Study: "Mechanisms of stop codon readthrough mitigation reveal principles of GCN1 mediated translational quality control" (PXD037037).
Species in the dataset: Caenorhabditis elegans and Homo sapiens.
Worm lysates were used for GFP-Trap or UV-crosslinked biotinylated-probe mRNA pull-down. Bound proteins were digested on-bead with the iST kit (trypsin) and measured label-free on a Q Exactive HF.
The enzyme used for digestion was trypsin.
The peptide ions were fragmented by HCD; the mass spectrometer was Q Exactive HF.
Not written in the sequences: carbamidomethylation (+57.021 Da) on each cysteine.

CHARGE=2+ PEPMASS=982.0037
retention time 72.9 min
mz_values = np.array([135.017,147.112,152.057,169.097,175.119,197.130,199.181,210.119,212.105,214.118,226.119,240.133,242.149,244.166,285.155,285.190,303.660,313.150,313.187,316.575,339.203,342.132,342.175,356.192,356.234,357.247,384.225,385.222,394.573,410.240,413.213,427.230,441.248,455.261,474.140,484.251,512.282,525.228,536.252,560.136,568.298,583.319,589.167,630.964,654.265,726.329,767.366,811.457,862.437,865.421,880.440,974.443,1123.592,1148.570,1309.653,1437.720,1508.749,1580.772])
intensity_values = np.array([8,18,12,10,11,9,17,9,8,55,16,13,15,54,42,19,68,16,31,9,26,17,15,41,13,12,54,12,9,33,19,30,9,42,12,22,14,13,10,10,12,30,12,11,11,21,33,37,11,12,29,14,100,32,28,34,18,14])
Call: AAAVAAAGAGEPQSPDELLPK, 99%
Theoretical neutral mass: 1962.0058 Da
Precursor error: -6.6 ppm
Bond coverage: 12 of 20
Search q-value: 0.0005
Protein match: Mitochondrial import receptor subunit TOM22 homolog (TOMM22, Q9NS69)
Residues whose order the peaks leave open: G10-E11, P12-S14, P15-L18
Peak labels: y1 +K = 147.112, y2 +P = 244.166, y3 +L = 357.247, y7 = 811.457, y10 +PQS = 1123.592, y12 +GE = 1309.653, y14 +GA = 1437.720, y15 +A = 1508.749, b3 +AAA = 214.118, b4 +V = 313.187, b5 +A = 384.225, b6 +A = 455.261, b8 +AG = 583.319, a4 = 285.190, internal-AAV = 242.149, internal-PQS = 313.150, internal-PDE = 342.132, internal-PQSPD = 525.228, internal-PDELL = 568.298